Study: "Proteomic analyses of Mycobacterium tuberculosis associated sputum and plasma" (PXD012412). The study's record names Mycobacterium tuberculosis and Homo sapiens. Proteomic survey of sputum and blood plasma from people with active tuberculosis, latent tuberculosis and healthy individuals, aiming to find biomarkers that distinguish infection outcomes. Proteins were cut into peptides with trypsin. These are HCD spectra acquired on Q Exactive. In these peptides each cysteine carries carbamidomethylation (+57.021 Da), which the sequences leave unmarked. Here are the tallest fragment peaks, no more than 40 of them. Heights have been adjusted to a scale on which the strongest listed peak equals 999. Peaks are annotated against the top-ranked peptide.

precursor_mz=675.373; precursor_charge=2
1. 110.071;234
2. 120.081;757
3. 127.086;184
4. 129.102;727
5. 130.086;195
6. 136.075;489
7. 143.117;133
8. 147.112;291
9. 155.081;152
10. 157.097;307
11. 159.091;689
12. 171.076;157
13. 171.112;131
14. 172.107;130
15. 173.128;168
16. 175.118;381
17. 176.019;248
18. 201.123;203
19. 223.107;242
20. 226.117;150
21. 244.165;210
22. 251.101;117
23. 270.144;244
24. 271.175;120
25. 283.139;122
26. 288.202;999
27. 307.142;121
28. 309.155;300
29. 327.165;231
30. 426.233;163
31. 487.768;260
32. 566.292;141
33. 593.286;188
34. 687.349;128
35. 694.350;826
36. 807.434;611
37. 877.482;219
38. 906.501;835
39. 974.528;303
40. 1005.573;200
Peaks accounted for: [(288.202, "y2"), (906.501, "y8"), (694.350, "y6"), (129.102, "a2"), (807.434, "y7"), (136.075, "immonium Y"), (175.118, "y1"), (157.097, "b2"), (327.165, "b4-18"), (201.123, "int(TV)"), (1005.573, "y9"), (173.128, "int(TV-28)"), (426.233, "b5-18"), (226.117, "b3-18"), (566.292, "y4"), (143.117, "int(LG-28)"), (171.112, "int(LG)"), (271.175, "y2-17")]
Top hit: GVSTVVLGAYDLR
Probability correct: 0.99
Could also be: none
Molecular formula: C60H100N16O19 | Calculated monoisotopic mass: 1348.7351 Da | Explained intensity: 55% | Backbone bonds with an ion: 8 of 12 | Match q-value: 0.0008 | Protein's organism: Homo sapiens | Specificity: one end was not made by the enzyme | Order not fixed by the main ion series: G1-V2, S3-T4, G8-A9, Y10-D11